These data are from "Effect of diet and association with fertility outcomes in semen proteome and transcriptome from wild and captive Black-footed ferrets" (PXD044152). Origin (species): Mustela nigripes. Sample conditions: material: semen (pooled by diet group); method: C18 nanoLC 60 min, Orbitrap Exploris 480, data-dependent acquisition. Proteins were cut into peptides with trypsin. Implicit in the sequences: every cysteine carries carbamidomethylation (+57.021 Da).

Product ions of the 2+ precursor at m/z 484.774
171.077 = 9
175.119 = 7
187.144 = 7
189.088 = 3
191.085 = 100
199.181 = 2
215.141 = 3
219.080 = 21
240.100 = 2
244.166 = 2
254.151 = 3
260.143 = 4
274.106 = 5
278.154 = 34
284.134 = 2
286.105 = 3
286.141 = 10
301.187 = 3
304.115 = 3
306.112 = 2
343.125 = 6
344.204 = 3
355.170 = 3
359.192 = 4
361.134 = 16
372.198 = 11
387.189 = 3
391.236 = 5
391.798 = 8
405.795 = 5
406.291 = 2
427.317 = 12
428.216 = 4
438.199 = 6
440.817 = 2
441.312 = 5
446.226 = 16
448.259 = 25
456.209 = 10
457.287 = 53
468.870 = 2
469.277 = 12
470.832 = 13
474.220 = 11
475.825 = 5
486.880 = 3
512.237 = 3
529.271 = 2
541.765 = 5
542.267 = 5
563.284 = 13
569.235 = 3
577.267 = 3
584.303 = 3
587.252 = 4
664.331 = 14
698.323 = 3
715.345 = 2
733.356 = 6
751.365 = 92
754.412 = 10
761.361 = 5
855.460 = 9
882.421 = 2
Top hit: ITGLDPAGPK
Certainty: 90%
Alternatives: none found
Mods: none
Formula: C43H73N11O14
Source protein: Lipase I (LIPI, M3YGZ2)
Location: 177-186
Precursor neutral mass: 967.533 Da
Assignments:
187.144,a2
215.141,b2
244.166,y2
254.151,b3-H2O
301.187,y3
469.277,y5
584.303,y6
754.412,y8
855.460,y9
Another precursor seems to contribute: SMSTDGLMK, 2+, precursor 485.22. Ions: b2 219.080, y2 278.154, b3 306.112, y3 391.236, y4 448.259, y5 563.284, y6 664.331, y7 751.365